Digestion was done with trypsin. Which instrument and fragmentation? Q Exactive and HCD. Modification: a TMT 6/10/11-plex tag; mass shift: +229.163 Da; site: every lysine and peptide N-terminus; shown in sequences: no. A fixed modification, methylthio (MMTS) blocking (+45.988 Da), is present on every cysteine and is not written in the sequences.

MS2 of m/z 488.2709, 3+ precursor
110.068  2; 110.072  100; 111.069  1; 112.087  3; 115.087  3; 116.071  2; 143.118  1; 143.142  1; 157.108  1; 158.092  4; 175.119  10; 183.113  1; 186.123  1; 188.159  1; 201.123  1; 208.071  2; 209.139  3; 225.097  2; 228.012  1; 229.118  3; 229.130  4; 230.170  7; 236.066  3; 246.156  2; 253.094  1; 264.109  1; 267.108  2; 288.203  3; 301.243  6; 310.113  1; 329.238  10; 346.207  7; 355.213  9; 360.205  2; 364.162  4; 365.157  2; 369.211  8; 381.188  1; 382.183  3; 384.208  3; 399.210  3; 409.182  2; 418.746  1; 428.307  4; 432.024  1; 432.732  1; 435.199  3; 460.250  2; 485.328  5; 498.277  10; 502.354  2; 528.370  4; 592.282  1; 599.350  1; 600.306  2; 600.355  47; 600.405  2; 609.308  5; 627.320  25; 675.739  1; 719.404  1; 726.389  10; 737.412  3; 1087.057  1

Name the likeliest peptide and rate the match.
VVGDHVEVH(+15.99)AR
How sure: strong, 90%

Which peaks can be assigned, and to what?
175.119 -> y1 | 246.156 -> y2 | 399.210 -> y3 | 498.277 -> y4 | 627.320 -> y5 | 726.389 -> y6 | 329.238 -> b1 | 428.307 -> b2 | 485.328 -> b3 | 600.355 -> b4 | 737.412 -> b5 | 369.211 -> b5++ | 418.746 -> b6++ | 157.108 -> y1-H2O | 158.092 -> y1-NH3 | 229.130 -> y2-NH3 | 382.183 -> y3-NH3 | 609.308 -> y5-H2O | 719.404 -> b5-H2O | 360.205 -> b5-H2O++ | 301.243 -> a1 | 201.123 -> internal-VE-CO | 225.097 -> internal-H(+15.99)A | 229.118 -> internal-VE | 253.094 -> internal-DH | 310.113 -> internal-GDH | 409.182 -> internal-VGDH | 110.072 -> immonium H | 112.087 -> immonium R-NH3 | 230.170 -> tag ion